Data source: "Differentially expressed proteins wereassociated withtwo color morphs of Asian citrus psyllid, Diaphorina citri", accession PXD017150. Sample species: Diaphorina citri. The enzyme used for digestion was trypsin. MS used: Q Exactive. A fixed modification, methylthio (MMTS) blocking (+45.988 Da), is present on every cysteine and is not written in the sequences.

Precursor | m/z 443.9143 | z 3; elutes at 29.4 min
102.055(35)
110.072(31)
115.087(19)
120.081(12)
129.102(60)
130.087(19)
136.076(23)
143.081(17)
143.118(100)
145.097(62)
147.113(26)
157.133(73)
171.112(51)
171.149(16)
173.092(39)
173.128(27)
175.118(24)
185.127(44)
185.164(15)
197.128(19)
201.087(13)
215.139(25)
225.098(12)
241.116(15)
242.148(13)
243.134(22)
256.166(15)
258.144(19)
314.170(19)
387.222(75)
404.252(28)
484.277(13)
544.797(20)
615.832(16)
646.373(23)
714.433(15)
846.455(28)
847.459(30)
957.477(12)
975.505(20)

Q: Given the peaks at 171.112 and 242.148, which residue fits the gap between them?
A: The step is 71.036; alanine (A) has residue mass 71.037 and matches it.

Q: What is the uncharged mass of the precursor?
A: First m/z − 1.00728, then × 3: 1328.721 Da.

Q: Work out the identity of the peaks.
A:
mz,ion
147.113,y(1)
404.252,y(3)
646.373,y(5)
846.455,y(7)
975.505,y(8)
544.797,y(9)++
615.832,y(11)++
171.112,b(2)
242.148,b(3)
484.277,b(5)
129.102,y(1)-H2O
130.087,y(1)-NH3
258.144,y(2)-H2O
387.222,y(3)-NH3
957.477,y(8)-H2O
143.118,a(2)
115.087,internal-AA-CO
143.081,internal-AA
157.133,internal-AL-CO
173.092,internal-EA-CO
185.127,internal-AL
201.087,internal-EA
215.139,internal-LE-CO
243.134,internal-LE
256.166,internal-AAL
314.170,internal-ALE
102.055,imm. E
847.459,y(7) isotope

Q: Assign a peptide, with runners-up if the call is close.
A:
* VAALEAELEKEK [0.99]

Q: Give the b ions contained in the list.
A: b2, b3 and b5.

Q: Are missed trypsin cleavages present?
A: Missed cleavage count: 1; located after K10.

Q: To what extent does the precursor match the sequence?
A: m/z calculated: 443.9135. Resulting error: +1.7 ppm.